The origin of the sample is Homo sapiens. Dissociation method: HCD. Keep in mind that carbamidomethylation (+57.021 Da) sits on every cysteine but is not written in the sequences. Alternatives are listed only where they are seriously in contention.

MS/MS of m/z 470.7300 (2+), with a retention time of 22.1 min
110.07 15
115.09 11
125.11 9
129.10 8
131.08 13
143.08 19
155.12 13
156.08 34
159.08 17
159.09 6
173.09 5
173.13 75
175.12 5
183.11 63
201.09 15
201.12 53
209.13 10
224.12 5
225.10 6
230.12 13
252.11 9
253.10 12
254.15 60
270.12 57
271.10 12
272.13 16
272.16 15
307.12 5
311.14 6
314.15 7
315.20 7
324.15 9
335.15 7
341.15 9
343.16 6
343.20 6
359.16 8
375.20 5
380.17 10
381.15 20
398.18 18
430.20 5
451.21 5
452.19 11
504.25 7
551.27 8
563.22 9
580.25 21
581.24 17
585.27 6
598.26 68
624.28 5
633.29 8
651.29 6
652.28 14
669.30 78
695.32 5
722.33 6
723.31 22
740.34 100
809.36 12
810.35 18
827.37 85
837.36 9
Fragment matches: y7 (740.34) | y8 (827.37) | y6 (669.30) | a2 (173.13) | y5 (598.26) | b2-H2O (183.11) | b3-H2O (254.15) | y2 (270.12) | b2 (201.12) | y1 (156.08) | y7-NH3 (723.31) | y5-H2O (580.25) | y3-NH3 (381.15) | int AA (143.08) | y3 (398.18) | y8-NH3 (810.35) | int SA (159.08) | y5-NH3 (581.24) | int AAE (272.13) | Imm-H (110.07) | int AE (201.09) | b3 (272.16) | y6-NH3 (652.28) | int SAA (230.12) | int SA-CO (131.08) | y2-NH3 (253.10) | y8-H2O (809.36) | y4-NH3 (452.19) | int AA-CO (115.09) | y3-H2O (380.17) | y2-H2O (252.11) | int SAAE (359.16) | y6 2+ (335.15) | int AQN (314.15) | a4 (315.20) | y7-H2O (722.33) | y6-H2O (651.29) | int AAEA (343.16) | b4 (343.20) | y4-H2O (451.21) | int AE-CO (173.09)
Proposed peptide: LSAAEAQNH
Confidence: 99%
Mods: none | Organism: Homo sapiens | Observed mass: 939.445 Da